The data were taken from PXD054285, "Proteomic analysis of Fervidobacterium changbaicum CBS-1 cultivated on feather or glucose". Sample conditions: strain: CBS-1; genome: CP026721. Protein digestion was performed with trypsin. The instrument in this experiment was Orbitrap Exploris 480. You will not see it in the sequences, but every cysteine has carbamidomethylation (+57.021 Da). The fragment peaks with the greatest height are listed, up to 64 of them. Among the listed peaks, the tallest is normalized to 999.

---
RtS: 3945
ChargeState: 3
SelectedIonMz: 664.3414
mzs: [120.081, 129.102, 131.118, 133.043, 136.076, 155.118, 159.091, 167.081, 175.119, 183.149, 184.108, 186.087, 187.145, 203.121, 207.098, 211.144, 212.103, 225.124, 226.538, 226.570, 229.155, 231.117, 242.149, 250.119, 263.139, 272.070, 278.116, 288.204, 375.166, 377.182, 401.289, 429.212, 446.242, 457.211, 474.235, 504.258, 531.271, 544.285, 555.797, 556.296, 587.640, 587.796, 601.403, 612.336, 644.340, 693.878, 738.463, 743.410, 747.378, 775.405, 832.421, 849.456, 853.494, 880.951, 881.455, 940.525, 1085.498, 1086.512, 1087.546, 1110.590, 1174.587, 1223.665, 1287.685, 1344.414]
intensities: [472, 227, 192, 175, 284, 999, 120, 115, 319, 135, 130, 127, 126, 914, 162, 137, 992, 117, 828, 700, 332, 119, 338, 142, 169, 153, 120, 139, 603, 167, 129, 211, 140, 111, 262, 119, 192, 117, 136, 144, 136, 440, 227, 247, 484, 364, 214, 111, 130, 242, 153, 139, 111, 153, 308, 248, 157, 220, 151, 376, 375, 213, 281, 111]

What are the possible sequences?
VMPNYVISM(ox)SDHTVILR - 99%

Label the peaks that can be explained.
175.12: y1
288.20: y2
401.29: y3
601.40: y5
738.46: y6
853.49: y7
940.53: y8
1087.55: y9
544.29: y9++
1174.59: y10
587.80: y10++
1287.69: y11
644.34: y11++
693.88: y12++
775.41: y13++
832.42: y14++
880.95: y15++
587.64: y15+++
231.12: b2
1110.59: y10-CH4SO
555.80: y10-CH4SO++
743.41: y13-CH4SO++
203.12: a2
375.17: int(PNY)
377.18: int(NYV)
474.24: int(PNYV)
136.08: imm Y
556.30: y10-CH4SO++ M+1
881.46: y15++ M+1